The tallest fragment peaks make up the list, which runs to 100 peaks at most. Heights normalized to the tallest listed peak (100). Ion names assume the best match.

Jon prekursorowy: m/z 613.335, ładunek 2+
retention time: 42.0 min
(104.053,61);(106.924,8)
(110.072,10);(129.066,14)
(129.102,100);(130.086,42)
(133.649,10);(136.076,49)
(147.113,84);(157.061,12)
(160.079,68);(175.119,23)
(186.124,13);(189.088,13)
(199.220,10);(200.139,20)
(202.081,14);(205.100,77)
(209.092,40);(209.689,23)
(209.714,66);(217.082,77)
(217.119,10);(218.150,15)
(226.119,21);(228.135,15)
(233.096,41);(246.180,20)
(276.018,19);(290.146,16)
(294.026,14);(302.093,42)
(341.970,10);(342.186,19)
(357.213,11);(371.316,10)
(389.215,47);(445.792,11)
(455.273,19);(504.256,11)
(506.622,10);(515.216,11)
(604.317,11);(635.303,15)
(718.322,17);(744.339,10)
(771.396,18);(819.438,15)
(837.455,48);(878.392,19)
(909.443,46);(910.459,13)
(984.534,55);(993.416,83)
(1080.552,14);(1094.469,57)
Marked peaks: y1 +K = 147.113, y2 +A = 218.150, y4 +GN = 389.215, y8 = 771.396, b2 +GA = 129.066, b4 +GR = 342.186, b5 +L = 455.273, b9 = 837.455, y1-H2O = 129.102, y1-NH3 = 130.086, y2-H2O = 200.139, b9-H2O = 819.438
Sequence: GAGRLPGLDGNAK - 0.99
PTMs: none | Chemical formula: C51H88N18O17 | Theoretical neutral mass: 1224.6575 Da | Intensity explained: 27% | Backbone bonds with an ion: 6 of 12 | Protein match: Tryptophan--tRNA ligase (trpS, A0A3S6QNF2) | Organism: Liquorilactobacillus hordei

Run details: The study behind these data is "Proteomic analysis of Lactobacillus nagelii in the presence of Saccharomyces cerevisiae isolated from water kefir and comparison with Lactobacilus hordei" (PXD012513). Sample conditions: organism: Liquorilactobacillus hordei; strain: TMW 1.1822; material: whole culture cells; treatment: none (single culture); time: 10 hour; medium: water kefir medium. The protease here was trypsin. Instrument = Q Exactive HF; fragmentation = HCD.